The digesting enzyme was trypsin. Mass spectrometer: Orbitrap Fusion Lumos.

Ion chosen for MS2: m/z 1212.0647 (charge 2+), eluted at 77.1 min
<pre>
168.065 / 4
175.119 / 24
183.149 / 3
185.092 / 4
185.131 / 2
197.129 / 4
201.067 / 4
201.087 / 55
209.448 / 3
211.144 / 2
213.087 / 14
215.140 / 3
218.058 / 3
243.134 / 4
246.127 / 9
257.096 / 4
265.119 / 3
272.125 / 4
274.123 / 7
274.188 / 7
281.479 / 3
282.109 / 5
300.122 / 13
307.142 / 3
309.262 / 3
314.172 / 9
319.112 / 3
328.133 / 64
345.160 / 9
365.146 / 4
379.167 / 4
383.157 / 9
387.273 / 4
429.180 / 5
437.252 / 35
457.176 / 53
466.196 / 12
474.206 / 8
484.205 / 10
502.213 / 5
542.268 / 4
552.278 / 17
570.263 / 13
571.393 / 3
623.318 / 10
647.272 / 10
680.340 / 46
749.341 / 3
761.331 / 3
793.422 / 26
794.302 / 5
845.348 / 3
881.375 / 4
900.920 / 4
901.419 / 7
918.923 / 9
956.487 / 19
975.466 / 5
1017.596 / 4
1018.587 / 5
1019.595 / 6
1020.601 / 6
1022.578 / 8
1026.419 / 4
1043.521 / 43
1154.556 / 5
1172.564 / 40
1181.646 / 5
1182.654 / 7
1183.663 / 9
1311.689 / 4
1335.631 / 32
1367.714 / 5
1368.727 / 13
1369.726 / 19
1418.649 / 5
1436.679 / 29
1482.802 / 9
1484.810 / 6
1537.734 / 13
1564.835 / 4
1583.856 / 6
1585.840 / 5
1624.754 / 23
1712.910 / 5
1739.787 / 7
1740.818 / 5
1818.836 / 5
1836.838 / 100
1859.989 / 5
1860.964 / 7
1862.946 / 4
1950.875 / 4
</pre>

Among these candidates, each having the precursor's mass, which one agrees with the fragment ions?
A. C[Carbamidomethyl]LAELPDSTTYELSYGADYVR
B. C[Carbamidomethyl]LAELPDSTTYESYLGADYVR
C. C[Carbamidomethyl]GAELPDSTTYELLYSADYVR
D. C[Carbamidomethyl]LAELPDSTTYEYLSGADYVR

Choice B, C[Carbamidomethyl]LAELPDSTTYESYLGADYVR. The matched b and y ions number 19 for A, 21 for B, 6 for C and 19 for D.

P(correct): 99%
Labelled peaks: 175.119 (y1) | 274.188 (y2) | 437.252 (y3) | 552.278 (y4) | 623.318 (y5) | 680.340 (y6) | 793.422 (y7) | 956.487 (y8) | 1043.521 (y9) | 1172.564 (y10) | 1335.631 (y11) | 1436.679 (y12) | 1537.734 (y13) | 1624.754 (y14) | 1739.787 (y15) | 1836.838 (y16) | 918.923 (y16++) | 975.466 (y17++) | 274.123 (b2) | 345.160 (b3) | 474.206 (b4) | 1154.556 (y10-H2O) | 1818.836 (y16-H2O) | 246.127 (a2) | 183.149 (internal LP-CO) | 185.092 (internal PD-CO) | 185.131 (internal LA) | 201.087 (internal AE) | 211.144 (internal LP) | 213.087 (internal PD) | 215.140 (internal EL-CO) | 243.134 (internal EL) | 265.119 (internal TY) | 282.109 (internal PDS-H2O) | 300.122 (internal PDS) | 314.172 (internal LAE)